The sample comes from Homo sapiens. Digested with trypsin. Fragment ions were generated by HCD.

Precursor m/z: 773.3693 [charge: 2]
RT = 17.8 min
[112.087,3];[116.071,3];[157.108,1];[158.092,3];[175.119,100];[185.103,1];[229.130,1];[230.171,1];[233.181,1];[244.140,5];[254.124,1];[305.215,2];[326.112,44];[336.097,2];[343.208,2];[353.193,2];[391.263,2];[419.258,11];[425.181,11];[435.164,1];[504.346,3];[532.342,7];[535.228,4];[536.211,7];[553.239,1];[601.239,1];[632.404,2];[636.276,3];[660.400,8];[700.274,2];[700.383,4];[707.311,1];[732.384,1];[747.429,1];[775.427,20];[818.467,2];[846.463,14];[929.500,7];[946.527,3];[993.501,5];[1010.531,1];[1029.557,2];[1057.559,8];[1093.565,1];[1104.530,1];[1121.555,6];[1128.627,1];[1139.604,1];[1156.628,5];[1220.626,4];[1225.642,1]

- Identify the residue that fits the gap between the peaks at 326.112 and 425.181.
  A residue mass of 99.068, that of valine (V), matches the observed gap of 99.069.

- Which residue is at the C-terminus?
  Arginine, R.

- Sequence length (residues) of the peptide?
  10 residues.

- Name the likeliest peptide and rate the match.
  [TMTpro]-NLQDAM[Oxidation]QVC[Trioxidation]R
Assignment confidence: strong, 90%

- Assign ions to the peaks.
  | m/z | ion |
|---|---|
| 112.087 | imm(R-NH3) |
| 157.108 | y1-H2O+ |
| 158.092 | y1-NH3+ |
| 175.119 | y1+ |
| 305.215 | intact tag |
| 326.112 | y2+ |
| 391.263 | a1+ |
| 419.258 | b1+ |
| 425.181 | y3+ |
| 435.164 | y7-NH3++ |
| 504.346 | a2+ |
| 532.342 | b2+ |
| 535.228 | y4-H2O+ |
| 536.211 | y4-NH3+ |
| 553.239 | y4+ |
| 632.404 | a3+ |
| 636.276 | y5-CH4SO+ |
| 660.400 | b3+ |
| 700.274 | y5+ |
| 707.311 | y6-CH4SO+ |
| 747.429 | a4+ |
| 775.427 | b4+ |
| 818.467 | a5+ |
| 846.463 | b5+ |
| 929.500 | b6-CH4SO+ |
| 993.501 | b6+ |
| 1057.559 | b7-CH4SO+ |
| 1093.565 | a7+ |
| 1104.530 | b7-NH3+ |
| 1121.555 | b7+ |
| 1156.628 | b8-CH4SO+ |
| 1220.626 | b8+ |

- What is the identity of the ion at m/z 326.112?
  The signal at m/z 326.112 corresponds to y2+, namely the last 2 residues (CR), charge 1+.

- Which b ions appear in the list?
  b1, b2, b3, b4, b5, b6, b7 and b8.

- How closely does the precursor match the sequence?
  With a calculated m/z of 773.3697, the error comes to -0.5 ppm.

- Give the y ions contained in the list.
  y1, y2, y3, y4 and y5.